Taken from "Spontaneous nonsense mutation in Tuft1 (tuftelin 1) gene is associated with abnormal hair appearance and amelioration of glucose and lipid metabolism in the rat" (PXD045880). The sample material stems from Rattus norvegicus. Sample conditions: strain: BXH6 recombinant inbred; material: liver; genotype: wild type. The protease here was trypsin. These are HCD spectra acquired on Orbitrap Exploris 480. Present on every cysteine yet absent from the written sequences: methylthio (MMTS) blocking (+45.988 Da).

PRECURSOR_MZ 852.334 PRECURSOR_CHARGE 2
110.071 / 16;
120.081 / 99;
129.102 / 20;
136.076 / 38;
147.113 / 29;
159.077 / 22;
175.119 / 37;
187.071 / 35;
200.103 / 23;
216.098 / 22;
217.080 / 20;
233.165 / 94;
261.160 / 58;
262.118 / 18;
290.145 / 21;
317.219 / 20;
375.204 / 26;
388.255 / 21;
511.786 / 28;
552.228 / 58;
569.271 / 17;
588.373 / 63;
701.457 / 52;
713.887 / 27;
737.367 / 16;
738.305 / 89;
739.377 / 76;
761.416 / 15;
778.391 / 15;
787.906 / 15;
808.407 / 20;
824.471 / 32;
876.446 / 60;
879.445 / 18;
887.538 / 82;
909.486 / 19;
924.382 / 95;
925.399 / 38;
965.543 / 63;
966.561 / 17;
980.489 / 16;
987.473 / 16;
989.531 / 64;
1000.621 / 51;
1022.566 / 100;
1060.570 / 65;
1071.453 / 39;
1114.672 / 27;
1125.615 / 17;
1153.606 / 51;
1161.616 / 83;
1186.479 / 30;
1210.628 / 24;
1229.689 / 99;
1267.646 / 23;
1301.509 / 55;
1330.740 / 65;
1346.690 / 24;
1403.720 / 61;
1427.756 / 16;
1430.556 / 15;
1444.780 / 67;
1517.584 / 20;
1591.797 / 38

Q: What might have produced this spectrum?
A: GESEDDFWWCIDR
P(correct): 0.99

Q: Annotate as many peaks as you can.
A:
F immonium	120.081
a2	159.077
y1	175.119
b2	187.071
y2	290.145
y4	552.228
y5	738.305
y6	924.382
y7	1071.453
y8	1186.479
y9	1301.509
y10	1430.556
y11	1517.584

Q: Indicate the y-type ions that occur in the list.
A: y1, y2, y4, y5, y6, y7, y8, y9, y10 and y11.